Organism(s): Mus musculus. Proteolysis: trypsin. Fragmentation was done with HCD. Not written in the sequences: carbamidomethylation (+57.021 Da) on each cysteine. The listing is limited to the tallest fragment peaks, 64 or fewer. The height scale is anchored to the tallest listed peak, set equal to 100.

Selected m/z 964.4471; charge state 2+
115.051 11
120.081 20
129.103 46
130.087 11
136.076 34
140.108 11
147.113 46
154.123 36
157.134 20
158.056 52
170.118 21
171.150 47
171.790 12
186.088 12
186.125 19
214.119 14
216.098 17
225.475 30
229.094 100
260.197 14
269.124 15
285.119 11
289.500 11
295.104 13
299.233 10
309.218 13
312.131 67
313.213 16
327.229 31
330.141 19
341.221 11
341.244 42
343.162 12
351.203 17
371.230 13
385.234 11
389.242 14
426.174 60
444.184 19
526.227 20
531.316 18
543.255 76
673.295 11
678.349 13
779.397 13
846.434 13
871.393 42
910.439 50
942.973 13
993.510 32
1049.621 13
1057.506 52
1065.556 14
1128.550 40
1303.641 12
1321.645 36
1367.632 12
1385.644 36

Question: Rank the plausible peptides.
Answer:
#1 (+43.01)-NATNVEQAFMTM(+15.99)AAEIK 90%

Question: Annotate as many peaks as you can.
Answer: y1 +K 147.113, y2 +I 260.197, y3 +E 389.242, y5 +AA 531.316, y6 +M(+15.99) 678.349, y7 +T 779.397, y8 +M 910.439, y9 +F 1057.506, y10 +A 1128.550, y12 +EQ 1385.644, b1 +(+43.01)-N 158.056, b2 +A 229.094, b3 +T 330.141, b4 +N 444.184, b5 +V 543.255, b8 +EQA 871.393, y1-H2O 129.103, y1-NH3 130.087, y3-H2O 371.230, y9-CH4SO 993.510, y12-CH4SO 1321.645, y12-H2O 1367.632, b3-H2O 312.131, b4-H2O 426.174, b5-NH3 526.227, int NV-CO 186.125, int NV 214.119, int TN 216.098, int NVE 343.162, imm. F 120.081

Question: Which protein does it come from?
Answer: Ras-related protein Rab-1B (Rab1b, Q9D1G1), residues 154 to 170.

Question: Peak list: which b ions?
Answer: b1, b2, b3, b4, b5 and b8.